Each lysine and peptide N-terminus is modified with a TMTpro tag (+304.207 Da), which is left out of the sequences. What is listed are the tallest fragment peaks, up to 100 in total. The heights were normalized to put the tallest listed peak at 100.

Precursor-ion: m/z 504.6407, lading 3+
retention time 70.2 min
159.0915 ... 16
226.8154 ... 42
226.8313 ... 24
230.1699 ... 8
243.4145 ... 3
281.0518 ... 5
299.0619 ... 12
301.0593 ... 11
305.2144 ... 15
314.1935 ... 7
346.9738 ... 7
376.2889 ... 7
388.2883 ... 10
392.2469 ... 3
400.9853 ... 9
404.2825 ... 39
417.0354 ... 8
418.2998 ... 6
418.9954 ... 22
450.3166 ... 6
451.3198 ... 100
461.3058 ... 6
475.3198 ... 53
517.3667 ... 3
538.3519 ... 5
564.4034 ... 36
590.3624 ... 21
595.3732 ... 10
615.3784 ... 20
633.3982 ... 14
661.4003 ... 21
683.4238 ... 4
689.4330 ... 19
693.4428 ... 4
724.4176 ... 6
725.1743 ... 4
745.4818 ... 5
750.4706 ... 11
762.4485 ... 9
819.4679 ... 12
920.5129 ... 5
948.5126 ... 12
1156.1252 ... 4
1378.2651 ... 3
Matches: {"VAWTGELK": "99%"}
Modified residues: only the fixed ones | Calculated monoisotopic mass: 1510.9005 Da | Precursor mass error: -0.1 ppm | Bonds covered: 7 of 7 | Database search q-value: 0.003 | From protein: KAP NTPase domain-containing protein (Bd0194, Q6MR98) | Protein positions: 604-611 | Taxon: Bdellovibrio bacteriovorus
Assigned peaks: 451.3198 is y1; 475.3198 is b2; 404.2825 is b1; 564.4034 is y2; 661.4003 is b3; 159.0915 is immonium W; 305.2144 is tag ion; 633.3982 is a3; 948.5126 is b6; 819.4679 is b5; 750.4706 is y4; 762.4485 is b4; 376.2889 is a1; 920.5129 is a6; 693.4428 is y3

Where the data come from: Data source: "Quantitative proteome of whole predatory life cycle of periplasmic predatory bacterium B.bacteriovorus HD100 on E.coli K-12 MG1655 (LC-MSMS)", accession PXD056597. The origin of the sample is Bdellovibrio bacteriovorus HD100. Enzyme: trypsin. Data were collected on Orbitrap Fusion Lumos.